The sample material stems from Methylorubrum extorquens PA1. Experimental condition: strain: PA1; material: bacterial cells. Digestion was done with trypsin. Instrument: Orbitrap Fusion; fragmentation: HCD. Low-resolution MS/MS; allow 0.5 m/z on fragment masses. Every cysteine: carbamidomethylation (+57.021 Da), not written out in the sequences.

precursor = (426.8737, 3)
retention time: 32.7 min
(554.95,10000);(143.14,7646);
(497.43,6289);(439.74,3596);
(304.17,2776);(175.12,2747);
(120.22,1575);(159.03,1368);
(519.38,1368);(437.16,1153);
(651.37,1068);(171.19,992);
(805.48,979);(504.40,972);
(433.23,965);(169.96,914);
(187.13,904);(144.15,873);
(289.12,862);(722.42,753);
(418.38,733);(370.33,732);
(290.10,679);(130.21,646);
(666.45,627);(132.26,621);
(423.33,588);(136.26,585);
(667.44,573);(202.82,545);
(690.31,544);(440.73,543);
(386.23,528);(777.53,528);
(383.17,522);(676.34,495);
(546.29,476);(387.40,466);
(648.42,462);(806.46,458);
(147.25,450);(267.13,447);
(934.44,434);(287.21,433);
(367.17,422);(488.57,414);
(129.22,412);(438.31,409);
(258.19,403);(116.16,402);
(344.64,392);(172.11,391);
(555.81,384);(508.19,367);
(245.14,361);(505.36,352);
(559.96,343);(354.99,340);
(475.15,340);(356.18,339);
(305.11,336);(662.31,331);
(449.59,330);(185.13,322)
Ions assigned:
y1	175.12
y2	304.17
y3	433.23
y4	504.40
y5	651.37
y6	722.42
y7²⁺	439.74
y8²⁺	497.43
y9²⁺	554.95
b2	171.19
y2-NH3	287.21
b4-H2O	383.17
a2	143.14
a3	258.19
imm(F)	120.22
y4 iso1	505.36
Best match: GLDDRAFAEER
Estimated confidence: 99%
Elemental formula: C53H83N17O20 | Monoisotopic mass: 1277.6000 Da | Intensity explained: 60% | Backbone bonds with an ion: 9 of 10 | Neutral mass: 1277.599 Da | Residues the ladder does not order: G1-L2